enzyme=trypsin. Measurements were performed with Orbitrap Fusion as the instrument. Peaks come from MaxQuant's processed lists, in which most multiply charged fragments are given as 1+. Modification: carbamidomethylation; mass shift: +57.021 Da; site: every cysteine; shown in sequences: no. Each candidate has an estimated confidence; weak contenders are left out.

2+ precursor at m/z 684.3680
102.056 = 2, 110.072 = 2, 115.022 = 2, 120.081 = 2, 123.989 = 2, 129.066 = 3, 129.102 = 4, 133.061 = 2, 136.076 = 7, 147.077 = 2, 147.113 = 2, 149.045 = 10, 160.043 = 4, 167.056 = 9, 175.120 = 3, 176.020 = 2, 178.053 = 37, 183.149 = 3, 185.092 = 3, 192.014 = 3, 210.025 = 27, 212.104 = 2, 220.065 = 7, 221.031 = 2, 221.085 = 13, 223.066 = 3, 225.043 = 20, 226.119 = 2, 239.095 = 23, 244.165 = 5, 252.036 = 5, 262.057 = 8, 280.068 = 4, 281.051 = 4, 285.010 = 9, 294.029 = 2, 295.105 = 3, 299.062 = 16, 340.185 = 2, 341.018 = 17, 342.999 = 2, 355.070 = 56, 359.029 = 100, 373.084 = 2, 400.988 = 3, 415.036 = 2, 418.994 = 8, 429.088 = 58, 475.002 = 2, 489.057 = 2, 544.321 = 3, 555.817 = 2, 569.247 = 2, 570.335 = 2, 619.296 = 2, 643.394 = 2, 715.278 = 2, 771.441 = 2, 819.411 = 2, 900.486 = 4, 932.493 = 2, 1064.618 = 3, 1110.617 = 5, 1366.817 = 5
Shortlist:
1) EQPLEQVAANIR, probability 90%
Mods: none | Elemental formula: C58H98N18O20 | Matched intensity: 4% | Backbone bonds with an ion: 6 of 11 | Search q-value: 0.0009 | Order not fixed by the main ion series: E1-Q2, P3-L4, A8-I11
Interpreted peaks: y(1) (175.120), y(5) (544.321), y(6) (643.394), y(7) (771.441), y(8) (900.486), y(10) (1110.617), y(10)^2 (555.817), a(1) (102.056)